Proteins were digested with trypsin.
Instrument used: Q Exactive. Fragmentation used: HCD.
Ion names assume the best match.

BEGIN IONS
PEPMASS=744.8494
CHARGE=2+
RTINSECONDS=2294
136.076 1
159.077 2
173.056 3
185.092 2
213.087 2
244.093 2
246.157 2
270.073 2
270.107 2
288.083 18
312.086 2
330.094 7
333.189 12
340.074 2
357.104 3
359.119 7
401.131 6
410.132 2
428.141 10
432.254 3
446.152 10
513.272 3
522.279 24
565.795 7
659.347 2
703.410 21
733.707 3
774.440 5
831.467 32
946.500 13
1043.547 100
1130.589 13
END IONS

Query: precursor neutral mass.
Computed: 1487.684 Da. Method: (m/z − 1.00728) × 2.

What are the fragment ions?
246.157: y2; 333.189: y3; 432.254: y4; 703.410: y7; 774.440: y8; 831.467: y9; 946.500: y10; 1043.547: y11; 522.279: y11++; 1130.589: y12; 565.795: y12++; 173.056: b2; 288.083: b3; 359.119: b4; 446.152: b5; 513.272: y11-H2O++; 270.073: b3-H2O; 428.141: b5-H2O; 159.077: internal-AS; 185.092: internal-SP; 213.087: internal-PD; 244.093: internal-GDA; 270.107: internal-PDG

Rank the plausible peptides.
DGDASPDGAGTLVSAR
Confidence in the match: firm

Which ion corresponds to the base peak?
That's y11 at m/z 1043.547, in other words the last 11 residues (PDGAGTLVSAR), charge 1+.